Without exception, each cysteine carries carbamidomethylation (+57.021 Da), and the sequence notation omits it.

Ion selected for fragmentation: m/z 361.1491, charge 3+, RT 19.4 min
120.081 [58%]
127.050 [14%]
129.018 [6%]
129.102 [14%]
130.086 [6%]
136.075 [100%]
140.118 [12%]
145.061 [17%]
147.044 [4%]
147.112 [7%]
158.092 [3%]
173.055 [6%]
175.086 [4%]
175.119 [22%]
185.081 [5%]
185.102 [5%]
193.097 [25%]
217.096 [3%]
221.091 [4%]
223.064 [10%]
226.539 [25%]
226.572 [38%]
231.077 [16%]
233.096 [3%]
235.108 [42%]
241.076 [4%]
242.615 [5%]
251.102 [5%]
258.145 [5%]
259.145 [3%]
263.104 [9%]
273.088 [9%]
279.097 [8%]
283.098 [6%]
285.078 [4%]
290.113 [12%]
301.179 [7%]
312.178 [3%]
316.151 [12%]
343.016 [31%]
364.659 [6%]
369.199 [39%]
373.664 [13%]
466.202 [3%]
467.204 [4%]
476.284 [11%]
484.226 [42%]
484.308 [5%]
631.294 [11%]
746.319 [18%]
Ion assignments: 175.119 = y1+ +R, 312.178 = y2+ +H, 369.199 = y3+ +G, 185.102 = y3++, 484.226 = y4+ +D, 242.615 = y4++, 631.294 = y5+ +F, 316.151 = y5++, 746.319 = y6+ +D, 373.664 = y6++, 173.055 = b2+ +DG, 158.092 = y1-NH3+, 467.204 = y4-NH3+, 364.659 = y6-H2O++, 145.061 = a2+, 193.097 = GY-CO internal, 221.091 = GY internal, 235.108 = DF-CO internal, 251.102 = YD-CO internal, 263.104 = DF internal, 279.097 = YD internal, 120.081 = imm F, 136.075 = imm Y
Candidates, best first:
* DGYDFDGHR 0.99
Mods: none
Molecular formula: C46H60N14O17
Monoisotopic mass: 1080.4261 Da
Share of listed intensity explained: 63%
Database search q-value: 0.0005
Stretches of unproven order: D1-G2

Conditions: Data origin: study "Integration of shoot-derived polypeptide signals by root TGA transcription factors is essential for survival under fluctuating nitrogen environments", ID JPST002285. The analysed material came from Arabidopsis thaliana. Digestion: trypsin. Fragment spectra were generated by HCD and measured on Orbitrap Exploris 480.